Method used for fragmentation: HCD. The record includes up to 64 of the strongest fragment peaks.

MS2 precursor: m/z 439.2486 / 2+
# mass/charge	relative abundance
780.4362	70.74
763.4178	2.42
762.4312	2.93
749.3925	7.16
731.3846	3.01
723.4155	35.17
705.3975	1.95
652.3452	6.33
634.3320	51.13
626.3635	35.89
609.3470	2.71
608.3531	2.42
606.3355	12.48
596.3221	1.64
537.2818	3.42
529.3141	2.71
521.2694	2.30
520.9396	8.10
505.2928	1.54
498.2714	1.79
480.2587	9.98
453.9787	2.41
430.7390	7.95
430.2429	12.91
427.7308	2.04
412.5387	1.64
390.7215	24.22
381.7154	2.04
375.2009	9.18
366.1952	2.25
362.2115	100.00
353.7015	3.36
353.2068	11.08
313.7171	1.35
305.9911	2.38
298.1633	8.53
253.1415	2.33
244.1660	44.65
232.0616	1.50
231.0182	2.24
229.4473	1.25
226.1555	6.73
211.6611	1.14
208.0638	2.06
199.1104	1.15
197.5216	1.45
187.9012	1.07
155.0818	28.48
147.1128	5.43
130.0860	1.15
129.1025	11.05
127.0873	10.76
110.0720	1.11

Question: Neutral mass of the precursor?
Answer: In daltons, 876.483, from (m/z − 1.00728) × 2.

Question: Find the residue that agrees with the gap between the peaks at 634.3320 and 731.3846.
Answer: The two peaks differ by 97.0526; this matches proline (P), residue mass 97.0528.

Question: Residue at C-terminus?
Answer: Lysine, symbol K.

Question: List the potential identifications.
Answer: PGPPREPK (0.99)

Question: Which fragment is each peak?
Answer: 127.0873 = a2+; 129.1025 = y1-H2O+; 130.0860 = y1-NH3+; 147.1128 = y1+; 155.0818 = b2+; 226.1555 = y2-H2O+; 244.1660 = y2+; 353.2068 = y6-H2O++; 353.7015 = y6-NH3++; 362.2115 = y6++; 366.1952 = b7++; 381.7154 = y7-H2O++; 390.7215 = y7++; 430.2429 = p-H2O++; 430.7390 = p-NH3++; 480.2587 = internal PPRE; 505.2928 = b5+; 529.3141 = y4+; 606.3355 = a6+; 608.3531 = y5-H2O+; 626.3635 = y5+; 634.3320 = b6+; 723.4155 = y6+; 731.3846 = b7+; 762.4312 = y7-H2O+; 763.4178 = y7-NH3+; 780.4362 = y7+

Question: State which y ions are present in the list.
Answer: y1, y2, y4, y5, y6 and y7.

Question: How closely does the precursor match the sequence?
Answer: The calculated m/z is 439.2482, so the error is +1.0 ppm.

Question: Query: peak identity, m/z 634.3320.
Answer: m/z 634.3320: b6+, the first 6 residues (PGPPRE), charge 1+.